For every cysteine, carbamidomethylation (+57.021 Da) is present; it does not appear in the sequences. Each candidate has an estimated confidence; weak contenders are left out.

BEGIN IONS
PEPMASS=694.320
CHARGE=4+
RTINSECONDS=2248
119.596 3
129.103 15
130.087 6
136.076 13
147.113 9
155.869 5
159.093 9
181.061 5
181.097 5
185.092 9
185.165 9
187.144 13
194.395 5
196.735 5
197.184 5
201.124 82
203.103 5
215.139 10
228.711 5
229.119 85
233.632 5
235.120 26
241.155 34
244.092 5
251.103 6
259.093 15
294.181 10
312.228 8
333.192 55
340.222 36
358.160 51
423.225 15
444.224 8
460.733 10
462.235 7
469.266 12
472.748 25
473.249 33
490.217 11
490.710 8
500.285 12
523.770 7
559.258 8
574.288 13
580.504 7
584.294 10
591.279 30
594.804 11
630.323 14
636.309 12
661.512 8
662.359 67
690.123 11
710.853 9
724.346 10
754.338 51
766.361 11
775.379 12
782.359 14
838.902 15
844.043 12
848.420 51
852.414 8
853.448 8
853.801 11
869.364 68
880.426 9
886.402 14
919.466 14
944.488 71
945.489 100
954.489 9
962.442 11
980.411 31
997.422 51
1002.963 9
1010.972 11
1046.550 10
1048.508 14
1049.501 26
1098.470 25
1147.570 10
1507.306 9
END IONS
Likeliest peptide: VEEMPHKPQKDEDLTQDYEEWK (very strong, 99%)
Modified residues: none
Bond coverage: 12 of 21
Fragment ions:
m/z 129.103: y1-H2O
m/z 130.087: y1-NH3
m/z 136.076: immonium Y
m/z 147.113: y1
m/z 159.093: immonium W
m/z 187.144: internal LT-CO
m/z 201.124: a2
m/z 215.139: internal LT
m/z 229.119: b2
m/z 235.120: internal PH
m/z 244.092: internal QD
m/z 259.093: internal EE
m/z 333.192: y2
m/z 358.160: b3
m/z 444.224: y3-H2O
m/z 462.235: y3
m/z 490.217: y7-H2O++
m/z 490.710: y7-NH3++
m/z 591.279: y4
m/z 754.338: y5
m/z 782.359: b13++
m/z 838.902: b14++
m/z 869.364: y6
m/z 880.426: b15-H2O++
m/z 962.442: y15++
m/z 980.411: y7-NH3
m/z 997.422: y7
m/z 1010.972: b17++
m/z 1098.470: y8

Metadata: Taxonomy: Homo sapiens. The peptides come from proteins digested with trypsin. Peptide fragmentation: HCD.